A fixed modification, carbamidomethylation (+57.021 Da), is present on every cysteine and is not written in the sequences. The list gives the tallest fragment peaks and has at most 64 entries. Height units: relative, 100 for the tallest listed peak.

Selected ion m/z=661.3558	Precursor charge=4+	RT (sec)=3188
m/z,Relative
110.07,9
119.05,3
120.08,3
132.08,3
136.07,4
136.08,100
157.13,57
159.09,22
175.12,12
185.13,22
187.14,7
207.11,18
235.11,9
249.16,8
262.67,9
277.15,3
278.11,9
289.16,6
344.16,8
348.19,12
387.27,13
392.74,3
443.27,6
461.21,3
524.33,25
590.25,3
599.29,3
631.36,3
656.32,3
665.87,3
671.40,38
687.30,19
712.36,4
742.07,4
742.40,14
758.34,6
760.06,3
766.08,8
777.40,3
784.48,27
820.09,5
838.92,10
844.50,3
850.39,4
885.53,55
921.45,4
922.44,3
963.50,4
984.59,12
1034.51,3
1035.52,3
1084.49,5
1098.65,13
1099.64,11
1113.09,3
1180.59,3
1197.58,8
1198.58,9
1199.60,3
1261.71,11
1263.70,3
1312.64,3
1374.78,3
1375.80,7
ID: ALYAWNNGHQILYNVTLFHVIR - 0.99
Molecular formula: C125H184N34O30
Theoretical neutral mass: 2641.3918 Da
Share of listed intensity explained: 74%
From protein: Noelin (OLFM1, Q99784)
Residues: 460-481
Organism: Homo sapiens
Peak assignments: Imm-H at 110.07, Imm-F at 120.08, Imm-Y at 136.08, a2+ at 157.13, Imm-W at 159.09, y1+ at 175.12, b2+ at 185.13, int. YA-CO at 207.11, int. YA at 235.11, int. LY-CO at 249.16, y4++ at 262.67, int. LY at 277.15, int. YN at 278.11, b3+ at 348.19, y3+ at 387.27, y6++ at 392.74, y7++ at 443.27, y4+ at 524.33, y10++ at 631.36, y5+ at 671.40, y18+++ at 742.07, y6+ at 784.48, y20+++ at 820.09, y7+ at 885.53, b16-NH3++ at 921.45, y8+ at 984.59, y9+ at 1098.65, y10+ at 1261.71, y11+ at 1374.78

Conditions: Species of origin: Homo sapiens. The protease here was trypsin. MS/MS fragmentation: HCD.